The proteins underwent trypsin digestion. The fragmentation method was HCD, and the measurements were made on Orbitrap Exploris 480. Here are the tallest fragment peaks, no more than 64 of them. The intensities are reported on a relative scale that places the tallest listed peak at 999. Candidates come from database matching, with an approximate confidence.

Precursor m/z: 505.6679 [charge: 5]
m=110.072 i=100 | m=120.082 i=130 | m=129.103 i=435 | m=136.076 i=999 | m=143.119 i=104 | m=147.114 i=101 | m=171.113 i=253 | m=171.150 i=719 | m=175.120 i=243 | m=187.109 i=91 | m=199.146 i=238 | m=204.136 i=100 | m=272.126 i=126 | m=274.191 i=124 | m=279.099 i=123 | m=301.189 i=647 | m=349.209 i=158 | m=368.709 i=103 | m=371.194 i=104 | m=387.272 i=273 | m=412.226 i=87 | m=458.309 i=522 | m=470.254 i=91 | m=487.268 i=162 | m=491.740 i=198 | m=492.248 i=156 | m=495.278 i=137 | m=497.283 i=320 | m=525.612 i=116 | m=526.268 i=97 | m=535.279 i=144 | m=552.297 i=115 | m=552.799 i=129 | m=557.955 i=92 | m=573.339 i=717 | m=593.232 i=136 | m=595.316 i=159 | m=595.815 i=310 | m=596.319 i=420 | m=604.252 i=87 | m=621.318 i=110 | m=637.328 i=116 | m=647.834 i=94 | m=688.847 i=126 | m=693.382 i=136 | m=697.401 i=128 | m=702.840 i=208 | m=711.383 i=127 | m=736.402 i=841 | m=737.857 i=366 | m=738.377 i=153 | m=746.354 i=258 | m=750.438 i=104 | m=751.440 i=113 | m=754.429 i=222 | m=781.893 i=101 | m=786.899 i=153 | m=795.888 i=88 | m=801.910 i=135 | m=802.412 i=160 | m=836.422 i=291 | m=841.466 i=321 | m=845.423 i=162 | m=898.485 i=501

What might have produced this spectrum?
VVGDVIGKYHPHGDQSVYDALVR, probability 99%

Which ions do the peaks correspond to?
- 110.072: immonium H
- 136.076: immonium Y
- 143.119: int. IG-CO
- 171.113: int. IG
- 171.150: a2
- 175.120: y1
- 187.109: int. SV
- 199.146: b2
- 272.126: int. VGD
- 274.191: y2
- 279.099: int. YD
- 368.709: y6++
- 371.194: b4
- 387.272: y3
- 458.309: y4
- 470.254: b5
- 492.248: b14+++
- 573.339: y5
- 736.402: y6
- 751.440: b8-NH3
- 801.910: b15++
- 802.412: b15++ M+1
- 836.422: b16-H2O++
- 845.423: b16++

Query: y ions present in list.
y1, y2, y3, y4, y5 and y6.